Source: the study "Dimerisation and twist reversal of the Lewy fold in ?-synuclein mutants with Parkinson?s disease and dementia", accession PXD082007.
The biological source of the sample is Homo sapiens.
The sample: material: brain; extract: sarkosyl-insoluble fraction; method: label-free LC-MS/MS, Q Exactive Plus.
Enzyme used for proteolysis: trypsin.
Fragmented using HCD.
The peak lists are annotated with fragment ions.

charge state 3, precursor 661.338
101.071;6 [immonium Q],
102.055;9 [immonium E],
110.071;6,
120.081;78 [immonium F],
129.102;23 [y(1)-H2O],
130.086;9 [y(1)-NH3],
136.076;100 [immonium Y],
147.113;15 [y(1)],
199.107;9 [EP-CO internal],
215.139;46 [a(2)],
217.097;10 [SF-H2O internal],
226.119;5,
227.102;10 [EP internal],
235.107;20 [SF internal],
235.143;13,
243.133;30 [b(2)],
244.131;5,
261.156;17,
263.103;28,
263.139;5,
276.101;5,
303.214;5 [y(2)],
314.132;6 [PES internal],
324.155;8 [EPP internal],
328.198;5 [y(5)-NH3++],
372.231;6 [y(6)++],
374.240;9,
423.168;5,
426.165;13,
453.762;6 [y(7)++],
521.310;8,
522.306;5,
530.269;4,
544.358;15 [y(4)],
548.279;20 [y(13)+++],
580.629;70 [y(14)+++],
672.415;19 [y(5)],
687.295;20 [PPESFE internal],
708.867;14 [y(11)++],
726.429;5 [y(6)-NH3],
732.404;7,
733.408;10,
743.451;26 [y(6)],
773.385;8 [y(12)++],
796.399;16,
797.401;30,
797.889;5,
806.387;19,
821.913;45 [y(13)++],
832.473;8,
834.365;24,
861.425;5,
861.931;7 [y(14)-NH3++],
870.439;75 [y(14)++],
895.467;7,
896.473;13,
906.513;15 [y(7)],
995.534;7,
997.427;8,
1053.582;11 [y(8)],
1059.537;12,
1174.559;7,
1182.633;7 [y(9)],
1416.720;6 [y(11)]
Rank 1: IEPPESFEFYAQQLRK (high, 99%)
Modified residues: none
Molecular formula: C92H136N22O27
Explained intensity: 71%
Bond coverage: 12 of 15
Protein match: Leucine-rich PPR motif-containing protein, mitochondrial (LRPPRC, P42704)
Observed mass: 1980.992 Da
Residues whose order the peaks leave open: I1-E2, S6-F7, Q13-L14